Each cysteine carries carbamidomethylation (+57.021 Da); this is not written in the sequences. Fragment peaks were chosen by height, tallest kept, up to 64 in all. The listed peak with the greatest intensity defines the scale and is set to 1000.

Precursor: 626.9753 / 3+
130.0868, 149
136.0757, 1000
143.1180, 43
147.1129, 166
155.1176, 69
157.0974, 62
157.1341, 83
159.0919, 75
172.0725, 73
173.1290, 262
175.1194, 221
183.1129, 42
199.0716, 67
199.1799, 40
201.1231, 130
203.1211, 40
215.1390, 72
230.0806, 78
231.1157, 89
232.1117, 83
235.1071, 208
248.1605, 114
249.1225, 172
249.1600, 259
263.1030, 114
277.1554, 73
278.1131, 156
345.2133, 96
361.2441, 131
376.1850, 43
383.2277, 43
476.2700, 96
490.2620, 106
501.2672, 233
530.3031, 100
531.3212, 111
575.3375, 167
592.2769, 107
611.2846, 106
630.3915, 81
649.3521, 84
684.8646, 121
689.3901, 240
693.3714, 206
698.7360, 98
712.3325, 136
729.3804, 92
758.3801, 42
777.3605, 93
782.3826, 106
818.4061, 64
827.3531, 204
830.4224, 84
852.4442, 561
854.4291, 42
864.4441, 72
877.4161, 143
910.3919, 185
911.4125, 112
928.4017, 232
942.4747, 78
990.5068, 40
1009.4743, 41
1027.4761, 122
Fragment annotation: y1+ (147.1129), y2+ (248.1605), y3+ (361.2441), y4+ (476.2700), y5+ (575.3375), y6+ (689.3901), y7+ (852.4442), b5+ (611.2846), b6+ (712.3325), b7+ (827.3531), b8+ (928.4017), b9+ (1027.4761), y1-NH3+ (130.0868), b8-H2O+ (910.3919), b9-H2O+ (1009.4743), int(TV-CO) (173.1290), int(TV-H2O) (183.1129), int(TV) (201.1231), int(LT) (215.1390), int(FT) (249.1225), int(YN) (278.1131), immonium Y (136.0757)
Putative peptide: KGDYFTDTVYNVDLTK [99%]
Calculated monoisotopic mass: 1877.9047 Da | Error: -0.3 ppm | Explained intensity: 52% | Bonds covered: 11 of 15 | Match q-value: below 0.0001 | Protein match: Uncharacterized protein (NEMVEDRAFT_v1g247228, A7ST00) | Protein positions: 195-210 | Species: Nematostella vectensis

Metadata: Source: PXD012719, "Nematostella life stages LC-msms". Species of origin: Nematostella vectensis. The digestion used trypsin. How were the spectra acquired? On Q Exactive, using HCD.